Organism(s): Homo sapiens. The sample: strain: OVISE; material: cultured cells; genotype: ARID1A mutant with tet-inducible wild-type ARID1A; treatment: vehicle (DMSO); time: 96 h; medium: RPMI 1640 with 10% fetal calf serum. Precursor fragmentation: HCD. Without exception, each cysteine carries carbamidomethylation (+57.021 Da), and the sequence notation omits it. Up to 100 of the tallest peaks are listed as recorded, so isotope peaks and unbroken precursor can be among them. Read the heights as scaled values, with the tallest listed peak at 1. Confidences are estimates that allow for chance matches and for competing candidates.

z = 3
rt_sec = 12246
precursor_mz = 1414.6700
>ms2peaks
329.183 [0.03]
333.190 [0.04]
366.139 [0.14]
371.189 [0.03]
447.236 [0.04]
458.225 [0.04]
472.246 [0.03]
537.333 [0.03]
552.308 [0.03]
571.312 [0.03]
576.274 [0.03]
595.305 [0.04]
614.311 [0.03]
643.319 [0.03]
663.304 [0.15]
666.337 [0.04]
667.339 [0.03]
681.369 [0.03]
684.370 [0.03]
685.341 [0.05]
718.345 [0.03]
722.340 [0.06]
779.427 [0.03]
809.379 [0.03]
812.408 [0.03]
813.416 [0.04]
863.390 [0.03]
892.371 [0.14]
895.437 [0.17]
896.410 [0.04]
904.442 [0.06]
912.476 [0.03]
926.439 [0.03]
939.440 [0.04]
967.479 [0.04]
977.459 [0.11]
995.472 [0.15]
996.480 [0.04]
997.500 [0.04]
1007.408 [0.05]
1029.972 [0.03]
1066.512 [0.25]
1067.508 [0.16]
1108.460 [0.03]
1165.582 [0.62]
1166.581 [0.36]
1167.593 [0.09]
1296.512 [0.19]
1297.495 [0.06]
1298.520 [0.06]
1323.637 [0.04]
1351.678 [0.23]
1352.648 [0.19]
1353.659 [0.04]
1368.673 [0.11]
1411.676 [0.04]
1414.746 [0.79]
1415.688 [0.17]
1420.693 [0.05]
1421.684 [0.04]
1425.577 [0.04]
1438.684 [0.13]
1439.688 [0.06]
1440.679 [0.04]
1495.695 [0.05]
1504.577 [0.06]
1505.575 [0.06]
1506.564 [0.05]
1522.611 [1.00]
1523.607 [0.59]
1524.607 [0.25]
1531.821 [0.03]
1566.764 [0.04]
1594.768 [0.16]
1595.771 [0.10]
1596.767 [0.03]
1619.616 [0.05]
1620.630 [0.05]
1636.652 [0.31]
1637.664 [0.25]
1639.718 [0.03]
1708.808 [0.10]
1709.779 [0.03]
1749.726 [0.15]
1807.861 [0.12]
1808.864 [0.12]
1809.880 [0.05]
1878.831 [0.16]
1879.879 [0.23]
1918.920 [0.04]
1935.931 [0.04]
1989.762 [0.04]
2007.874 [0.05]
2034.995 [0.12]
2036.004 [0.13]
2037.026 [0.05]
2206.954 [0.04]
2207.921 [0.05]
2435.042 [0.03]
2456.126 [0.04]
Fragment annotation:
- 333.190: y2
- 447.236: y3
- 576.274: y4
- 663.304: y5
- 892.371: y7
- 1007.408: y8
- 1108.460: y9
- 1296.512: y11
- 1425.577: y12
- 1522.611: y13
- 1636.652: y14
- 1749.726: y15
- 2206.954: y19
- 2007.874: y38++
- 722.340: b7
- 809.379: b8
- 896.410: b9
- 995.472: b10
- 1066.512: b11
- 1165.582: b12
- 1351.678: b13
- 1438.684: b14
- 1495.695: b15
- 1594.768: b16
- 1708.808: b17
- 1807.861: b18
- 904.442: b18++
- 1935.931: b20
- 2034.995: b21
- 1504.577: y13-H2O
- 1505.575: y13-NH3
- 1619.616: y14-NH3
- 1989.762: y17-NH3
- 977.459: b10-H2O
- 1420.693: b14-H2O
- 895.437: b18-H2O++
- 1918.920: b20-NH3
- 967.479: a10
- 371.189: int(LQE)
- 458.225: int(SLQE)
- 996.480: b10 isotope
- 1067.508: b11 isotope
- 1166.581: b12 isotope
- 1167.593: b12 2nd isotope
- 1421.684: b14-H2O isotope
- 1439.688: b14 isotope
- 1440.679: b14 2nd isotope
- 1523.607: y13 isotope
- 1524.607: y13 2nd isotope
- 1595.771: b16 isotope
- 1596.767: b16 2nd isotope
- 1620.630: y14-NH3 isotope
- 1637.664: y14 isotope
- 1808.864: b18 isotope
- 1809.880: b18 2nd isotope
- 2036.004: b21 isotope
First choice: ILGEHGDSSVAVWSGVNVAGVSLQELNPEMGTDNDSENWK with an M+1 precursor (prob. 0.85)
Mods: none | Chemical formula: C181H278N50O66S | Share of listed intensity explained: 70% | Bonds covered: 27 of 39 | Protein: L-lactate dehydrogenase B chain (LDHB, P07195) | Location: 190-229 | Protein's organism: Homo sapiens | Stretches of unproven order: G3-D7, A19-G20, S22-E25, M30-G31, N34-D35, W39-K40